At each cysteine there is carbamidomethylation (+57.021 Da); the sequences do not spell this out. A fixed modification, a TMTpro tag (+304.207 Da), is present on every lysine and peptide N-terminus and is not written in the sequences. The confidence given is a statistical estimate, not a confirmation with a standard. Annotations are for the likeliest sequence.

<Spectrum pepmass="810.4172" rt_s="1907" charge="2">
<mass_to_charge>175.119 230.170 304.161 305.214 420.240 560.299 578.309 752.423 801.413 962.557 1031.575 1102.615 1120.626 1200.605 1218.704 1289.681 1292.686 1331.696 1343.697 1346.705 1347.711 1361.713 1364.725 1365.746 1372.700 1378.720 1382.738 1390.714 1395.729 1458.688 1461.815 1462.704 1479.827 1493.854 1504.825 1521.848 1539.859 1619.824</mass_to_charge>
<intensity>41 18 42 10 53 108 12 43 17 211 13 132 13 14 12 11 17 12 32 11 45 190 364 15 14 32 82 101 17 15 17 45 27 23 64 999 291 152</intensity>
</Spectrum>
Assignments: 175.119 y1; 304.161 y2; 962.557 y5; 420.240 b1; 1031.575 y6-H3PO4; 1102.615 y7-H3PO4; 560.299 b3-H3PO4; 1218.704 b6-H3PO4; 801.413 prec-H2O^2; 1619.824 prec; 305.214 tag ion
Proposed peptide: DAS(ph)PKEER
Probability correct: 99%
PTMs: phosphorylation on S3
Monoisotopic mass: 1618.8213 Da
Error: -0.9 ppm
Backbone bonds with an ion: 4 of 7
Protein: Probable ATP-dependent RNA helicase DDX23 (Ddx23, A6KC96)
Measured neutral mass: 1618.820 Da

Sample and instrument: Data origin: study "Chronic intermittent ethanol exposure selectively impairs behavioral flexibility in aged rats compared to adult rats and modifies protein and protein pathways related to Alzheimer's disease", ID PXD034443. The analysed material came from Rattus norvegicus. The protease here was trypsin. Instrument | Q Exactive HF.